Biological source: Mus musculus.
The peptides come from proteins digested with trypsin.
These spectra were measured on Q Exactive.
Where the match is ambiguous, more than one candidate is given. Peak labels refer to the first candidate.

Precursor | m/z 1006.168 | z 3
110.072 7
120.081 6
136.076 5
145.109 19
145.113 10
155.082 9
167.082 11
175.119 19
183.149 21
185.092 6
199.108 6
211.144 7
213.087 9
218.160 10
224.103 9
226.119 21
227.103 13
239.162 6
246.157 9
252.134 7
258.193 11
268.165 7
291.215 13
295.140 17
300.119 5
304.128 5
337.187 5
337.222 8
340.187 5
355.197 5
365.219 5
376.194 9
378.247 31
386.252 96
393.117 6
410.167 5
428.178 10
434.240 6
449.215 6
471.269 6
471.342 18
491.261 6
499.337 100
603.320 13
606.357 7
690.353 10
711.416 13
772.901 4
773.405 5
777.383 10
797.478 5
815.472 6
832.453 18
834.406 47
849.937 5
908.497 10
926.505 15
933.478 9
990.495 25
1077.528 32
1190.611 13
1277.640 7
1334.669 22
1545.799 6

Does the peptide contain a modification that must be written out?
Yes, namely an iTRAQ 4-plex tag on the N-terminus and phosphorylation on S10.

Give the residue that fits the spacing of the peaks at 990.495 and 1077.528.
Subtraction gives 87.033, which matches the residue mass of serine (S) (87.032).

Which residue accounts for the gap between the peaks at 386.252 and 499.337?
The two peaks differ by 113.085; this matches leucine or isoleucine (L/I), residue mass 113.084.

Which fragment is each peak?
| m/z | ion |
|---|---|
| 499.34 | b3 |
| 386.25 | b2 |
| 834.41 | y9 |
| 1077.53 | y12 |
| 990.50 | y11 |
| 1334.67 | y15 |
| 226.12 | internal QP |
| 183.15 | internal IP-CO |
| 145.11 | whole tag |
| 175.12 | y1 |
| 471.34 | a3 |
| 926.51 | b7 |
| 711.42 | b5 |
| 1190.61 | y13 |
| 603.32 | y6 |
| 258.19 | b1 |
| 690.35 | y7 |
| 428.18 | internal PDSQ |
| 908.50 | b7-H2O |
| 777.38 | y8 |
| 933.48 | y10 |
| 376.19 | y3 |
| 213.09 | internal PD |
| 155.08 | internal PG |
| 252.13 | internal PGP |
| 211.14 | internal IP |
| 1277.64 | y14 |
| 268.17 | internal GPL |
| 185.09 | internal PD-CO |
| 471.27 | y4-H2O |
| 393.12 | internal PQS[Phospho] |
| 849.94 | y19^2 |
| 365.22 | internal PGPL |
| 355.20 | internal PLGS |
| 300.12 | internal PDS |
| 773.41 | y17^2 isotope |
| 772.90 | y17^2 |

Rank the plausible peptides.
- [iTRAQ4plex]-IQIPDSQPQS[Phospho]PGPLGSLSGVGSSGGLSNR | 0.98

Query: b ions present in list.
b1, b2, b3, b5 and b7.